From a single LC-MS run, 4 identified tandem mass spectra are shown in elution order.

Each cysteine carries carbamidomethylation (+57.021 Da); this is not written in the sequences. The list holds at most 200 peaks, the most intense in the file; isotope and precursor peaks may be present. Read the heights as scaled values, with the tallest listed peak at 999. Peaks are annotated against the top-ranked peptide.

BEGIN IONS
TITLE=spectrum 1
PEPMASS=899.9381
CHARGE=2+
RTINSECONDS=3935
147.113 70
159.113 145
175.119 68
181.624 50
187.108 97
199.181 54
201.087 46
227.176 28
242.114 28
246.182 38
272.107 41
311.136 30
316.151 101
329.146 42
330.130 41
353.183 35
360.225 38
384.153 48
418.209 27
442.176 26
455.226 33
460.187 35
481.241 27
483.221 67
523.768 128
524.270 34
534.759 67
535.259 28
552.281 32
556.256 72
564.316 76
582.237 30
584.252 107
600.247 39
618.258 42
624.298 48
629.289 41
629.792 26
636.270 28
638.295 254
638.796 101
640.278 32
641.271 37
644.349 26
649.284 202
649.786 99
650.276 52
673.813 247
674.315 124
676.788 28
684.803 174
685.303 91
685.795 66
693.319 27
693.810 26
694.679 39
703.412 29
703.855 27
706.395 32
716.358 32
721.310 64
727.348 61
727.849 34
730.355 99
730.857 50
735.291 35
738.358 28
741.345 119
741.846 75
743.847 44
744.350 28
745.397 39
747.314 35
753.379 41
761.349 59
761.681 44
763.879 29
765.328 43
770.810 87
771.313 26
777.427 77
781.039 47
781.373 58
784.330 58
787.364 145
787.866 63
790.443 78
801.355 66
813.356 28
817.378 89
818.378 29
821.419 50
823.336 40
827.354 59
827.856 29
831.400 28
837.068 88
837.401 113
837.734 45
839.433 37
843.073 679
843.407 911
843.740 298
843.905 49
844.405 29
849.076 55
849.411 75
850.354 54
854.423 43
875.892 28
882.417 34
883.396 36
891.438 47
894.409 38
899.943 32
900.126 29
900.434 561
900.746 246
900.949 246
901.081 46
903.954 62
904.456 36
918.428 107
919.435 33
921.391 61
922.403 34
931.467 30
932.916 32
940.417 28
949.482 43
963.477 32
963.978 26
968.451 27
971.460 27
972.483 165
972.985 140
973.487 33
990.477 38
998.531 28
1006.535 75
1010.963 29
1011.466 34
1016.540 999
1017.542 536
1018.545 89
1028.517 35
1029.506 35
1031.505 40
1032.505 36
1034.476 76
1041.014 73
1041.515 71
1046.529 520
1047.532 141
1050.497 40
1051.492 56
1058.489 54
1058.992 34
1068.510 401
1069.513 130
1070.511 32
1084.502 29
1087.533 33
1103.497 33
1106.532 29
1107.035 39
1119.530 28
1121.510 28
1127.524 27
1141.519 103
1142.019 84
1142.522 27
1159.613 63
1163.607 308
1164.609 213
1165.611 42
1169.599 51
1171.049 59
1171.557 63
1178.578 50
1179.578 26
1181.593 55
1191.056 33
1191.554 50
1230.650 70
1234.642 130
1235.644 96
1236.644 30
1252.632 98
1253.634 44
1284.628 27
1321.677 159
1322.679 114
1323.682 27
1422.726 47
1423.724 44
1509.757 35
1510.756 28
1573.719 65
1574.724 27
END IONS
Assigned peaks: 175.119 y1 | 703.412 y7 | 790.443 y8 | 1016.540 y10 | 1163.607 y11 | 1234.642 y12 | 1321.677 y13 | 1422.726 y14 | 1509.757 y15 | 636.270 b7 | 998.531 y10-H2O | 272.107 b3-H2O | 460.187 b5-H2O | 618.258 b7-H2O | 765.328 b8-H2O | 899.943 precursor++ | 1017.542 y10 isotope | 1018.545 y10 2nd isotope | 1164.609 y11 isotope | 1165.611 y11 2nd isotope | 1235.644 y12 isotope | 1236.644 y12 2nd isotope | 1322.679 y13 isotope | 1323.682 y13 2nd isotope | 1423.724 y14 isotope | 1510.756 y15 isotope
Best match: GTMSTSAFPESGSSLALR
Confidence: 90%
Error: +2.7 ppm

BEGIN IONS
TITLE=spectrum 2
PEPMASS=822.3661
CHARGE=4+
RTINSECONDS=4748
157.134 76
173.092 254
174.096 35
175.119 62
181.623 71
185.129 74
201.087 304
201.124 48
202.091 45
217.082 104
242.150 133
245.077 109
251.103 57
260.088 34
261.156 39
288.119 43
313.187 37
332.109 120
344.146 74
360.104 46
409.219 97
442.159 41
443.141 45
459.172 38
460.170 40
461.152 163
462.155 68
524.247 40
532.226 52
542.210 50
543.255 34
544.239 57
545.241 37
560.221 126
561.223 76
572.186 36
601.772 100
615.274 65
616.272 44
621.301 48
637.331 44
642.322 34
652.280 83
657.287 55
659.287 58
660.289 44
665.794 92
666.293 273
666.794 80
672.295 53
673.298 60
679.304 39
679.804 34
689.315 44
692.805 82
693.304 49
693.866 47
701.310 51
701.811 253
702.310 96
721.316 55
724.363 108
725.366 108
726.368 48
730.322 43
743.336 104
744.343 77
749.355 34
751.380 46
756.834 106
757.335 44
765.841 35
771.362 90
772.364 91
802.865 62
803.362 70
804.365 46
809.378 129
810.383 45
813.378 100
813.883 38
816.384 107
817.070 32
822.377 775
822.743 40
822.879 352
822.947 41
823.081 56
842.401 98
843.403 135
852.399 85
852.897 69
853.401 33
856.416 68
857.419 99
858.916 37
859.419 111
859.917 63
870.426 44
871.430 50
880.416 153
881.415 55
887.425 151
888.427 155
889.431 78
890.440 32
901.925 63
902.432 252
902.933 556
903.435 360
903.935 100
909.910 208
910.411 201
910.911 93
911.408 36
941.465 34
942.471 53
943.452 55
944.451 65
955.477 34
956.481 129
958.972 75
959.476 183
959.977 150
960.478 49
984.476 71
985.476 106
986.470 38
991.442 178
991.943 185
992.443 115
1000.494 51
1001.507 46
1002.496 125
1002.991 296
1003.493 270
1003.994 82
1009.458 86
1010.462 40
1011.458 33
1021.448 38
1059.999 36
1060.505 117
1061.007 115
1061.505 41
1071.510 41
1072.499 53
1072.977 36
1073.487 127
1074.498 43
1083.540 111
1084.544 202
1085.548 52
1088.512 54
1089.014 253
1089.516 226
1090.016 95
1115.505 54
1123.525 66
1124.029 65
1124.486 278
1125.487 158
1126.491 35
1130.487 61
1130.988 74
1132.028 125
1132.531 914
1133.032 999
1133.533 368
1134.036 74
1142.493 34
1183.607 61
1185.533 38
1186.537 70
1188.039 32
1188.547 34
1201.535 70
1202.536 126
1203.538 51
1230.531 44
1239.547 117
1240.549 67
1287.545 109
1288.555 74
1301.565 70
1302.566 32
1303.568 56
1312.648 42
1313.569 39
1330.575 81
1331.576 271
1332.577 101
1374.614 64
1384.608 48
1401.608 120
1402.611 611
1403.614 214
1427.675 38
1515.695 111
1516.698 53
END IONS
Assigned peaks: 261.156 y2 | 621.301 y5 | 749.355 y6 | 1239.547 y10 | 802.865 y13++ | 852.399 y14++ | 909.910 y15++ | 991.442 y16++ | 1130.487 y18++ | 1230.531 y20++ | 765.841 y25++++ | 1142.493 b10 | 1072.977 b18++ | 809.378 b7-H2O | 880.416 b8-H2O | 1009.458 b9-H2O | 1124.486 b10-H2O | 1287.545 b11-H2O | 803.362 y13++ isotope | 810.383 b7-H2O isotope | 852.897 y14++ isotope | 853.401 y14++ 2nd isotope | 881.415 b8-H2O isotope | 910.411 y15++ isotope | 910.911 y15++ 2nd isotope | 911.408 y15++ 3rd isotope | 991.943 y16++ isotope | 992.443 y16++ 2nd isotope | 1010.462 b9-H2O isotope | 1011.458 b9-H2O 2nd isotope | 1125.487 b10-H2O isotope | 1126.491 b10-H2O 2nd isotope | 1130.988 y18++ isotope | 1240.549 y10 isotope | 1288.555 b11-H2O isotope
Best match: EPVTRDEAEDYYDVIDHPMDFQTMQNK
Confidence: 90%
Error: +3.7 ppm
Probably co-isolated: AESGDSISSEDRDLLYSIDAYR, charge 3, m/z 821.39; its peaks: 175.119 y1 | 201.087 b2 | 288.119 b3 | 409.219 y3 | 460.170 b5 | 524.247 y4 | 637.331 y5 | 724.363 y6 | 887.425 y7

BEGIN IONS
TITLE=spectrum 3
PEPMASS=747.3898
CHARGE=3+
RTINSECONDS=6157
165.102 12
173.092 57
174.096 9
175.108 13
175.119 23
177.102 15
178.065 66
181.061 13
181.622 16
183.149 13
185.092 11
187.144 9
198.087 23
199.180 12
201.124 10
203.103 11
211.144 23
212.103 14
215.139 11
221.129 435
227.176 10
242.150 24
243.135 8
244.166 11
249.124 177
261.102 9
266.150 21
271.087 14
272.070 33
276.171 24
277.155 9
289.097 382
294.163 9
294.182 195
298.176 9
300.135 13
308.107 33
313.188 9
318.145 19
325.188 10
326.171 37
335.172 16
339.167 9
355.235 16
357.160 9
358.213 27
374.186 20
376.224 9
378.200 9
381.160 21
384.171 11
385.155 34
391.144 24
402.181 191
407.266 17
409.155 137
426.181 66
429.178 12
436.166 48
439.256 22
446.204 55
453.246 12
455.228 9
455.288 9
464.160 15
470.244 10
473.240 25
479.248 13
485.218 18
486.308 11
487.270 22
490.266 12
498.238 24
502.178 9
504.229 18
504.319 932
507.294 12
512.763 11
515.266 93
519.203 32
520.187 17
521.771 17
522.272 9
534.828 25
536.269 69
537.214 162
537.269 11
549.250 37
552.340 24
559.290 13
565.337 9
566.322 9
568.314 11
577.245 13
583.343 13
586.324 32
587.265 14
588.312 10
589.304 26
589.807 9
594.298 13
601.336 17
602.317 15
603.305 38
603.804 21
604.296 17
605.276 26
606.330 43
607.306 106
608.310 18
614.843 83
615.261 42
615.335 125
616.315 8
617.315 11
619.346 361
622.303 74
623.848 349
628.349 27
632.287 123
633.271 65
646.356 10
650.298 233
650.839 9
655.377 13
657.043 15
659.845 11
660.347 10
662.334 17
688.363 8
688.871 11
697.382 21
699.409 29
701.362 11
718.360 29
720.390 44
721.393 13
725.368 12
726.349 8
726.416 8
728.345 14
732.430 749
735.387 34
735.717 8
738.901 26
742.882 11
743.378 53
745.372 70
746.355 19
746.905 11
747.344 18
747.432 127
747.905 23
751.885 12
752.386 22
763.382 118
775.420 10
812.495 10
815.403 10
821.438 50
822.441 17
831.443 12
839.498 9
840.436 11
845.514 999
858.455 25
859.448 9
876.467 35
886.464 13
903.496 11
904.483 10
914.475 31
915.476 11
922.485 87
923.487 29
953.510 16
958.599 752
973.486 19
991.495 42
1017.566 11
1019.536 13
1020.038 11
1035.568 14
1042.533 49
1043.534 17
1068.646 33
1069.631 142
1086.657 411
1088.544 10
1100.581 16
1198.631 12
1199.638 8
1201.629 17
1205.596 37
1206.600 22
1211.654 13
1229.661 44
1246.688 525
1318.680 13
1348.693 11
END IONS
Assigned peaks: 378.200 y4 | 479.248 y5 | 536.269 y6 | 607.306 y7 | 720.390 y8 | 821.438 y9 | 922.485 y10 | 1035.568 y11 | 1198.631 y12 | 1019.536 y19++ | 203.103 b2 | 815.403 b7 | 914.475 b8 | 1042.533 b9 | 521.771 b9++ | 1205.596 b10 | 603.305 b10++ | 1318.680 b11 | 659.845 b11++ | 904.483 y10-H2O | 1017.566 y11-H2O | 185.092 b2-H2O | 512.763 b9-H2O++ | 594.298 b10-H2O++ | 650.839 b11-H2O++ | 701.362 b12-H2O++ | 751.885 b13-H2O++ | 752.386 b13-NH3++ | 175.108 a2 | 522.272 b9++ isotope | 537.269 y6 isotope | 603.804 b10++ isotope | 608.310 y7 isotope | 660.347 b11++ isotope | 721.393 y8 isotope | 822.441 y9 isotope | 915.476 b8 isotope | 923.487 y10 isotope | 1020.038 y19++ isotope | 1043.534 b9 isotope | 1199.638 y12 isotope | 1206.600 b10 isotope
Best match: TTSFQHLVQYLTTIAGTSGSK
Confidence: 90%
Error: -0.4 ppm
Probably co-isolated: TFCQLILDPIFK, charge 2, m/z 747.91; its peaks: 249.124 b2 | 294.182 y2 | 407.266 y3 | 409.155 b3 | 504.319 y4 | 537.214 b4 | 619.346 y5 | 650.298 b5 | 732.430 y6 | 763.382 b6 | 845.514 y7 | 876.467 b7 | 958.599 y8 | 991.495 b8 | 1086.657 y9 | 1088.544 b9 | 1201.629 b10 | 1246.688 y10 | 1348.693 b11

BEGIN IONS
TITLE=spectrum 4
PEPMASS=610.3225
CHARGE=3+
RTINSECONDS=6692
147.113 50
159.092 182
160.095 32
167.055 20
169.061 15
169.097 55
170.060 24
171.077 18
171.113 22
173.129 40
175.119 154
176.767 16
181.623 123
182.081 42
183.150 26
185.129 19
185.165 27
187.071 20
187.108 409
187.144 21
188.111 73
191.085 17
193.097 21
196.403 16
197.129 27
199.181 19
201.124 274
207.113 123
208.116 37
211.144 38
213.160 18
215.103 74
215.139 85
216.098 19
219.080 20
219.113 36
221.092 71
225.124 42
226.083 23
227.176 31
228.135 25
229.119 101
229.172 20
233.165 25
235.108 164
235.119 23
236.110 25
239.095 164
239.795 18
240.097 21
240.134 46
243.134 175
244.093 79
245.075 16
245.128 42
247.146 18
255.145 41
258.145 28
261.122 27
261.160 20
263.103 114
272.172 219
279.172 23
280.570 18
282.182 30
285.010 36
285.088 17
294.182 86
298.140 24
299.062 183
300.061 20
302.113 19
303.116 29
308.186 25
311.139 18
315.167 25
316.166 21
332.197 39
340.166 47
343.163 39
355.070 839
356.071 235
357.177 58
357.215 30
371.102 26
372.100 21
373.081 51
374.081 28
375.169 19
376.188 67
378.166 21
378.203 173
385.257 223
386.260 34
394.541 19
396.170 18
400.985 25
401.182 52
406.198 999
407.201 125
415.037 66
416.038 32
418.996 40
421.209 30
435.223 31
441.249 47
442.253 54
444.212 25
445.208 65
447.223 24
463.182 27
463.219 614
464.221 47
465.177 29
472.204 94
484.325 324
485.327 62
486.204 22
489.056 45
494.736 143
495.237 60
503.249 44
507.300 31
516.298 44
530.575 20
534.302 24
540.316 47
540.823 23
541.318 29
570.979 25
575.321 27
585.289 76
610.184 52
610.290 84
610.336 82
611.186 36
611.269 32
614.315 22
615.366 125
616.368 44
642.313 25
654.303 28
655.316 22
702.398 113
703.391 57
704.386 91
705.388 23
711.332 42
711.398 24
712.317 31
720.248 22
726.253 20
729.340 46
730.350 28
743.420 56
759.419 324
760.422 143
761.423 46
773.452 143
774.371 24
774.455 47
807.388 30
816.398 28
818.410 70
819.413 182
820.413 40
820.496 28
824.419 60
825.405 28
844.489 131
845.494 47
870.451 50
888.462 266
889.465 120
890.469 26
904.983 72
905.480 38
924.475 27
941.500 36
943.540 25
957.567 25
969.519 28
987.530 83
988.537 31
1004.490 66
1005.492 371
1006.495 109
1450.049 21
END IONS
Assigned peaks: 175.119 y1 | 272.172 y2 | 385.257 y3 | 484.325 y4 | 615.366 y5 | 308.186 y5++ | 702.398 y6 | 759.419 y7 | 888.462 y8 | 987.530 y9 | 229.119 b2 | 343.163 b3 | 472.204 b4 | 585.289 b5 | 642.313 b6 | 729.340 b7 | 941.500 b9 | 255.145 y2-NH3 | 870.451 y8-H2O | 969.519 y9-H2O | 711.332 b7-H2O | 712.317 b7-NH3 | 824.419 b8-H2O | 825.405 b8-NH3 | 924.475 b9-NH3 | 201.124 a2 | 315.167 a3 | 444.212 a4 | 614.315 a6 | 240.134 LGS-H2O internal | 258.145 LGS internal | 357.177 LNE internal | 357.215 GSLV internal | 375.169 GSMV internal | 386.260 y3 isotope | 485.327 y4 isotope | 616.368 y5 isotope | 730.350 b7 isotope | 760.422 y7 isotope | 761.423 y7 2nd isotope | 889.465 y8 isotope | 890.469 y8 2nd isotope | 988.537 y9 isotope
Best match: DLNELGSLVEGSMVIPR
Confidence: 99%
Error: +3.1 ppm
Probably co-isolated: DVWDYVFFK, charge 2, m/z 609.80; its peaks: 147.113 y1 | 215.103 b2 | 294.182 y2 | 401.182 b3 | 441.249 y3 | 540.316 y4 | 818.410 y6 | 1004.490 y7

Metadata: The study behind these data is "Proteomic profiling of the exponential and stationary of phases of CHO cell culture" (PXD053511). Sample: Cricetulus griseus. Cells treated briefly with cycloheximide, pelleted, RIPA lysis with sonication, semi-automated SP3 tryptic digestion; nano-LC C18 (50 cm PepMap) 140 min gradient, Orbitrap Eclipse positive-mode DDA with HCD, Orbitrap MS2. The sample: strain: CHO-K1GS (non-antibody producing); material: cell pellet; medium: CD FortiCHO with 4 mM L-glutamine; treatment: cycloheximide before harvest; dose: 100 µg/ml for 5 min; time: 96 h (exponential phase). enzyme=trypsin. Recorded with HCD fragmentation (instrument: Orbitrap Eclipse).